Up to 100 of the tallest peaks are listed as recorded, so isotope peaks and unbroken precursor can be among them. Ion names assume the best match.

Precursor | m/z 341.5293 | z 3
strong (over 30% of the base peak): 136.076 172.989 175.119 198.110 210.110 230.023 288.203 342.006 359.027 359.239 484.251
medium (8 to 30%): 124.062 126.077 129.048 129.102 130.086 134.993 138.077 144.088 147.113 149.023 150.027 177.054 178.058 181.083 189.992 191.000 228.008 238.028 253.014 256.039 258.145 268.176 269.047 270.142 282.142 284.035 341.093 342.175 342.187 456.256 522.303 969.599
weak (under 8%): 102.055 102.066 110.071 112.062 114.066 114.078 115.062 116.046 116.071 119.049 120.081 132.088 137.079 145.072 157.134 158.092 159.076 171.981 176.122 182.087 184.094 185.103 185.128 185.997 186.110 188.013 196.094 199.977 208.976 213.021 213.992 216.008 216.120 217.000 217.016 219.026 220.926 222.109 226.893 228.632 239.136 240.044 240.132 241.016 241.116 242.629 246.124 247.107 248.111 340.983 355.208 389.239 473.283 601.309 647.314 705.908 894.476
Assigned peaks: 102.055 [immonium E], 136.076 [immonium Y], 137.079 [immonium Y iso1], 158.092 [y(1)-NH3], 175.119 [y(1)], 176.122 [y(1) iso1], 242.629 [b(4)-NH3++], 268.176 [b(2)-NH3], 288.203 [y(2)], 355.208 [b(3)-NH3], 359.239 [y(3)], 484.251 [b(4)-NH3], 522.303 [y(4)], 647.314 [b(5)-NH3], 894.476 [y(7)]
Likeliest peptide: KRSEYAIR (prob. 0.99)
Modifications: none
Chemical formula: C44H75N15O13
Intensity explained: 25%
Backbone bonds with an ion: 5 of 7
Protein match: Small ribosomal subunit protein uS4 (rpsD, P48939)
Residues: 41-48
Protein's organism: Synechocystis sp.

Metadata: Sample: Synechocystis sp. PCC 6803. Conditions of this sample: strain: PCC 6803 wild type; material: cells; genotype: wild type carrying rhamnose-inducible FLAG-tagged protein plasmid; medium: CD medium, high-density cultivation; time: 24 h after rhamnose induction; extract: anti-FLAG co-immunoprecipitation eluate. The peptides result from digestion with trypsin. Analysis was carried out on Q Exactive HF. Fragments with a clear isotope pattern were recalculated as singly charged ions.